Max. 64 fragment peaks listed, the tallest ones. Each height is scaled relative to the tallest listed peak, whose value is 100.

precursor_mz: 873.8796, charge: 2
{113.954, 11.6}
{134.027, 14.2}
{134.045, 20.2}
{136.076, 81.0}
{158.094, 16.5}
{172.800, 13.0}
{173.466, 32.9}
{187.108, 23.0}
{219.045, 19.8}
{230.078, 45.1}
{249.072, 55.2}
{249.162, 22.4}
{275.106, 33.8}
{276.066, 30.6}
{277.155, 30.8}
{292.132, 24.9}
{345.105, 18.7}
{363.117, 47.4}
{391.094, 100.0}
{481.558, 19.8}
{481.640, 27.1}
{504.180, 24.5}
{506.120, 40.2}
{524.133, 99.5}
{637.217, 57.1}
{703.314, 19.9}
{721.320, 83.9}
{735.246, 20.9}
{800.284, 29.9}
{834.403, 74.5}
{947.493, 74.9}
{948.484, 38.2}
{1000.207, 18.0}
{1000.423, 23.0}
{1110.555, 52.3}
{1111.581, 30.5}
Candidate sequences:
#1 GDYQK[+58.0055]ALLYLC[+58.0055]GGDD, probability 0.65
#2 other, probability 0.35
Peak identities: 134.045 = y1 | 136.076 = Imm-Y | 219.045 = C[+58.0055]G internal | 230.078 = GGD internal | 249.072 = y2 | 249.162 = LY-28 internal | 275.106 = LC[+58.0055] internal | 276.066 = C[+58.0055]GG internal | 277.155 = LY internal | 292.132 = YQ internal | 345.105 = y4-18 | 363.117 = y4 | 391.094 = C[+58.0055]GGD internal | 506.120 = y5-18 | 524.133 = y5 | 637.217 = y6 | 703.314 = b6-18 | 721.320 = b6 | 800.284 = y7 | 834.403 = b7 | 947.493 = b8 | 1110.555 = b9

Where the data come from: The sample derives from Homo sapiens. Digested with trypsin. These spectra were measured on Orbitrap Fusion.